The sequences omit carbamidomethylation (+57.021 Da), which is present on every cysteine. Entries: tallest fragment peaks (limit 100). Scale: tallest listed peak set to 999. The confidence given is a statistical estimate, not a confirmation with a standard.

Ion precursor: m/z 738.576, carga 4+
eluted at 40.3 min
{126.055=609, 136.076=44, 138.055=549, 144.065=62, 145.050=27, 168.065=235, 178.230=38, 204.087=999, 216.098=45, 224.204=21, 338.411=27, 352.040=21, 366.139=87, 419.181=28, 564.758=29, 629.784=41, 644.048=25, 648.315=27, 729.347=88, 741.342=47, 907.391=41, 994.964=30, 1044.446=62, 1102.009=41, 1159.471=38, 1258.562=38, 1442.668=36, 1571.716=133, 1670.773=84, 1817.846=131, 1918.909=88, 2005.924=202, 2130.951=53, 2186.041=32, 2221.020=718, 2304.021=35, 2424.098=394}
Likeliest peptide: TN[Glycan:HexNAc2Hex2]STFVEALVDHAKEECDR
Probability: 90%
Competing matches: none
Modifications: an N-glycan of composition HexNAc2Hex2 on N2; Calculated mass: 2950.2761 Da; Share of listed intensity explained: 77%
Ions assigned: 138.055 is oxonium HexNAc fragment, 144.065 is oxonium HexNAc fragment, 168.065 is oxonium HexNAc-2H2O, 204.087 is oxonium HexNAc, 216.098 is b2, 366.139 is oxonium HexHexNAc, 629.784 is y10(2+), 907.391 is y7, 994.964 is y17-17(2+), 1044.446 is y8, 1159.471 is y9, 1258.562 is y10, 1442.668 is y12, 1571.716 is y13, 1670.773 is y14, 1817.846 is y15, 1918.909 is y16, 2005.924 is y17, 2221.020 is Y0, 2424.098 is Y1

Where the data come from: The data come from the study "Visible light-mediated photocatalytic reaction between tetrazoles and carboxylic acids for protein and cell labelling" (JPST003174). Proteins were digested with trypsin. Method used for fragmentation: HCD.